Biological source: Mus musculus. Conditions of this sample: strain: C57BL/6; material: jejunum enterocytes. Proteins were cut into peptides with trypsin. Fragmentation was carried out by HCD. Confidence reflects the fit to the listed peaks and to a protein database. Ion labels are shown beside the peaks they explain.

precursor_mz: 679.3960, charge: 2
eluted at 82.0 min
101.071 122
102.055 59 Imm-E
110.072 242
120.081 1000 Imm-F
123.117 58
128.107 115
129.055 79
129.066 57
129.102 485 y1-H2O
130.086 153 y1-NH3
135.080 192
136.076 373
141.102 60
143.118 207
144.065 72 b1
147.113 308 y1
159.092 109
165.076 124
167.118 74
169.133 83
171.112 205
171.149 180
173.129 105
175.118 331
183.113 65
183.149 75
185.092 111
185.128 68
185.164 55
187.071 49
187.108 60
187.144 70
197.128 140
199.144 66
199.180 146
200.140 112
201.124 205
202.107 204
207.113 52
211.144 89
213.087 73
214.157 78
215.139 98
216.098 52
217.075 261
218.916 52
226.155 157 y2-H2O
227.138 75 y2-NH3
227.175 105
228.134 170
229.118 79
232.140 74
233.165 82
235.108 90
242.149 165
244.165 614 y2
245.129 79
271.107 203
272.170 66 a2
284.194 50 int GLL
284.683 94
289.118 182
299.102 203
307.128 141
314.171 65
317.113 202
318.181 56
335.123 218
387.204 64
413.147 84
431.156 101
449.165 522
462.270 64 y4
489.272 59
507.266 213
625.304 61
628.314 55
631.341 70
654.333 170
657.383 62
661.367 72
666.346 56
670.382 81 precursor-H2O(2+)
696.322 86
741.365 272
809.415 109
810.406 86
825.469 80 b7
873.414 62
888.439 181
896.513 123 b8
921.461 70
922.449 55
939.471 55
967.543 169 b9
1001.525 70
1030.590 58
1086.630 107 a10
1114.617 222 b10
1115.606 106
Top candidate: (ac)-TRIEGLLAAFPK (tentative)
Precursor neutral mass: 1356.777 Da